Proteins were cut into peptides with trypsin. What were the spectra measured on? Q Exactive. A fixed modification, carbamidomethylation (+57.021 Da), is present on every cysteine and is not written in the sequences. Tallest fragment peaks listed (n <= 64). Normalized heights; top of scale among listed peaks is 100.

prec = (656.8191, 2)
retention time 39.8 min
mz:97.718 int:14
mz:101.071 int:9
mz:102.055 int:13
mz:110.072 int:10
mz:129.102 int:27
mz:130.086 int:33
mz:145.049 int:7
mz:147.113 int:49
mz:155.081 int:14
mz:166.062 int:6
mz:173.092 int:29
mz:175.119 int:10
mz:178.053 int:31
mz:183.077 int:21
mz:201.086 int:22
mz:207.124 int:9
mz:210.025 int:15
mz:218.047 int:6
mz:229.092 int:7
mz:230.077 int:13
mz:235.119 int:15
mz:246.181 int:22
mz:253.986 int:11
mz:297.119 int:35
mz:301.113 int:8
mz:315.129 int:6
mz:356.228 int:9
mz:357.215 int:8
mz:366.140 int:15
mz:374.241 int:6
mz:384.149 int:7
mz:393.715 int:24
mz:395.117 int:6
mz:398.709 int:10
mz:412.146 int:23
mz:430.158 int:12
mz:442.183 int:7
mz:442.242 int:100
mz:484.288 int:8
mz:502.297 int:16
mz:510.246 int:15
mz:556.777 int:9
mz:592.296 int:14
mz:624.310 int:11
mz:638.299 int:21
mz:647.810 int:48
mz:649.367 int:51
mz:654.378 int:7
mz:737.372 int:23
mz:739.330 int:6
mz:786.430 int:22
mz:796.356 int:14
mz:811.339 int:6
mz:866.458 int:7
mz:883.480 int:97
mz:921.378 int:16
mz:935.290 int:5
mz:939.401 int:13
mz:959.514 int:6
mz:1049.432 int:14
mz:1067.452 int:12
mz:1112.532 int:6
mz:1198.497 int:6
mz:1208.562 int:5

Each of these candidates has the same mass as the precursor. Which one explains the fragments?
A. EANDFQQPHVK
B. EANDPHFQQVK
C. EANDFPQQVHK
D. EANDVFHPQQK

Choice B (EANDPHFQQVK). Matched fragment ions of the b and y series: 11 for A, 18 for B, 9 for C and 9 for D.

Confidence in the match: high
Interpreted peaks: immonium Q = 101.071 | a1 = 102.055 | immonium H = 110.072 | y1-H2O = 129.102 | y1-NH3 = 130.086 | y1 = 147.113 | a2 = 173.092 | b2-H2O = 183.077 | b2 = 201.086 | PH-CO internal = 207.124 | ND internal = 230.077 | PH internal = 235.119 | y2 = 246.181 | b3-H2O = 297.119 | AND internal = 301.113 | b3 = 315.129 | y3-H2O = 356.228 | y3-NH3 = 357.215 | y3 = 374.241 | y6++ = 393.715 | b4-H2O = 412.146 | b4 = 430.158 | y7++ = 442.242 | y4-H2O = 484.288 | y4 = 502.297 | PHFQ internal = 510.246 | y9++ = 556.777 | y10++ = 592.296 | PHFQQ internal = 638.299 | parent-H2O++ = 647.810 | y5 = 649.367 | PHFQQV internal = 737.372 | y6 = 786.430 | b7 = 811.339 | y7-NH3 = 866.458 | y7 = 883.480 | b8-H2O = 921.378 | b8 = 939.401 | b9-H2O = 1049.432 | b9 = 1067.452 | y9 = 1112.532